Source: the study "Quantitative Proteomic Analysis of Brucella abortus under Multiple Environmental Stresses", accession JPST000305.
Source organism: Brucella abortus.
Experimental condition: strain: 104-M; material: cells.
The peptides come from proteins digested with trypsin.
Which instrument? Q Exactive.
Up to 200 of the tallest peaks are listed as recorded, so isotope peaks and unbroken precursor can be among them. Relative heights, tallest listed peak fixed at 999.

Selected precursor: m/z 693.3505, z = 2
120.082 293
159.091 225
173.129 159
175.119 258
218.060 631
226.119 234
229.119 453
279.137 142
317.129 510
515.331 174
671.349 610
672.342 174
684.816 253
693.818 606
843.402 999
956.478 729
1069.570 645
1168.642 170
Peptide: GC[+57.0215]VLLGDLGYYR
Certainty: 0.99
PTMs: carbamidomethylation on C2; Calculated mass: 1384.6809 Da; Precursor error: +4.0 ppm; Cleavages seen: 6 of 11; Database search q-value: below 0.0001; Protein match: Acetyltransferase, GNAT family (BruAb1_1540, Q57BW6); Protein positions: 111-122; Protein's organism: Brucella abortus; Neutral mass: 1384.686 Da
Ion assignments: 175.119 [y1], 218.060 [b2], 229.119 [int(DL)], 317.129 [b3], 671.349 [y5], 843.402 [y7], 956.478 [y8], 1069.570 [y9], 1168.642 [y10]